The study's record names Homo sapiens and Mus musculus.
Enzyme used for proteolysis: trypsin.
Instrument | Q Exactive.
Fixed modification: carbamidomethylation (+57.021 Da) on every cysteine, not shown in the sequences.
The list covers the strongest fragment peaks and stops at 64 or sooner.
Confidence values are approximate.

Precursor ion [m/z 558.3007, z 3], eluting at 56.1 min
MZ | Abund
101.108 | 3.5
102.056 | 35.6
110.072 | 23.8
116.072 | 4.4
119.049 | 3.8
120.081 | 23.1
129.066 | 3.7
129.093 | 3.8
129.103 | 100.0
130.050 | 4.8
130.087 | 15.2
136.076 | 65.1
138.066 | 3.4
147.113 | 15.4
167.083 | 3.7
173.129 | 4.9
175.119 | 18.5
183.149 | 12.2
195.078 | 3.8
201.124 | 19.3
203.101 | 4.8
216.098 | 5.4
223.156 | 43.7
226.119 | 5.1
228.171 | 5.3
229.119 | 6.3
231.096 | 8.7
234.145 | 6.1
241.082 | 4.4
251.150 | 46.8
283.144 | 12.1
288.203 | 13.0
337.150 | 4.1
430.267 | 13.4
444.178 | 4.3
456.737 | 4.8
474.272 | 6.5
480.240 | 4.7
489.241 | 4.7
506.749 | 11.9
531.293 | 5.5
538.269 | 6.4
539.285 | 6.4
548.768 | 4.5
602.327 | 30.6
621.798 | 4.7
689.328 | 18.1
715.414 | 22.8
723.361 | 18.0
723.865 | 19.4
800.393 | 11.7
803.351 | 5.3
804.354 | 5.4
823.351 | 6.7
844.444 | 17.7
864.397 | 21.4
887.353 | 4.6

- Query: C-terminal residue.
  R (arginine).

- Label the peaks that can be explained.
  175.12 y1, 288.20 y2, 531.29 y4, 602.33 y5, 715.41 y6, 844.44 y7, 723.36 y12++, 228.17 b2, 101.11 a1, 102.06 immonium E, 723.87 y12++ M+1

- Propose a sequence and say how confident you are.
  - KVTEENKELANELR [high]

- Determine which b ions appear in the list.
  b2.